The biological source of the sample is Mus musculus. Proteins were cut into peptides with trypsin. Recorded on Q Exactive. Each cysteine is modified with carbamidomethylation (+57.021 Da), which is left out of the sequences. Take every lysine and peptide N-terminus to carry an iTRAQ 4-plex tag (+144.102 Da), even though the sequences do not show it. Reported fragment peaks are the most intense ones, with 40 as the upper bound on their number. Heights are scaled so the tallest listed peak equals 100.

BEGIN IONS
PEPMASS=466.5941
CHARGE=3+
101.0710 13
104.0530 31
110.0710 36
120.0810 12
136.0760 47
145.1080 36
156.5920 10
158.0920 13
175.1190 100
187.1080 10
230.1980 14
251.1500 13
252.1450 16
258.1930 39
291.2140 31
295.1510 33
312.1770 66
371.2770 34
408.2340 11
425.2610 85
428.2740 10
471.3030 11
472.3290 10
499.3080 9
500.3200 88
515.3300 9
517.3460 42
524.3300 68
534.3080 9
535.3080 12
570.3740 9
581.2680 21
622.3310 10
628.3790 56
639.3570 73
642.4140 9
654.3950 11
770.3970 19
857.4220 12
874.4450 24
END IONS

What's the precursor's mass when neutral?
It comes to 1396.760 Da, via (m/z − 1.00728) × 3.

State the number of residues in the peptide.
The peptide is 10 residues long.

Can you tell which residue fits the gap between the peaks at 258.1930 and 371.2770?
Taking the difference yields 113.0840, in agreement with leucine or isoleucine (L/I), residue mass 113.0841.

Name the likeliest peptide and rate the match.
ILEQMDVIHR
How sure: 99%

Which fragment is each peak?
[(175.12, "y1"), (312.18, "y2"), (156.59, "y2²⁺"), (425.26, "y3"), (524.33, "y4"), (639.36, "y5"), (770.40, "y6"), (258.19, "b1"), (371.28, "b2"), (500.32, "b3"), (628.38, "b4"), (874.45, "b6"), (158.09, "y1-NH3"), (295.15, "y2-NH3"), (408.23, "y3-NH3"), (622.33, "y5-NH3"), (857.42, "b6-NH3"), (230.20, "a1"), (472.33, "a3"), (251.15, "int IH"), (101.07, "imm Q"), (104.05, "imm M"), (110.07, "imm H"), (145.11, "whole tag")]

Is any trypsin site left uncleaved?
It has none.

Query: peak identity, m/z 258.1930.
You are looking at b1 at m/z 258.1930, which corresponds to the first residue (I), charge 1+.

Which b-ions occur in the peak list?
b1, b2, b3, b4 and b6.